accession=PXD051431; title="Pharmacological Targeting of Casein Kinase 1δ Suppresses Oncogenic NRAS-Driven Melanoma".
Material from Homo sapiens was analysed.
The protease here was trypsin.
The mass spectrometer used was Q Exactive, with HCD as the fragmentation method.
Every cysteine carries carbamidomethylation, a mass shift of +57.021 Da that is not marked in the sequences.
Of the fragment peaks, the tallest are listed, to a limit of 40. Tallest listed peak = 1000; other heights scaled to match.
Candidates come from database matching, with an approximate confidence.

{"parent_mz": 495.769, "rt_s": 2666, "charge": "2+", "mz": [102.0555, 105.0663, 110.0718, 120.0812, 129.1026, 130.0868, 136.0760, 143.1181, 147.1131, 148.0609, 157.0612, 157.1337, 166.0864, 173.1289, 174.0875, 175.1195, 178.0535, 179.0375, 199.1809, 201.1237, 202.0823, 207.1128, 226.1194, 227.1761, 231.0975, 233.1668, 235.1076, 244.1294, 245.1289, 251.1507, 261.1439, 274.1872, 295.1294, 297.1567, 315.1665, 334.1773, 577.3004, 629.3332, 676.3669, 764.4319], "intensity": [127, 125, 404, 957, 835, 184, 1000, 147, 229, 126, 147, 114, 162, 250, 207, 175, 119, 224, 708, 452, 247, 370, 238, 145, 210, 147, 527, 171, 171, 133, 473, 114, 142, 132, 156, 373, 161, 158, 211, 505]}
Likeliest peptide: NSLVDKPFA (0.70)
Ion assignments: {"y3+": 334.1773, "y5+": 577.3004, "y6+": 676.3669, "b2+": 202.0823, "b3+": 315.1665, "b3-H2O+": 297.1567, "a2+": 174.0875, "immonium F": 120.0812}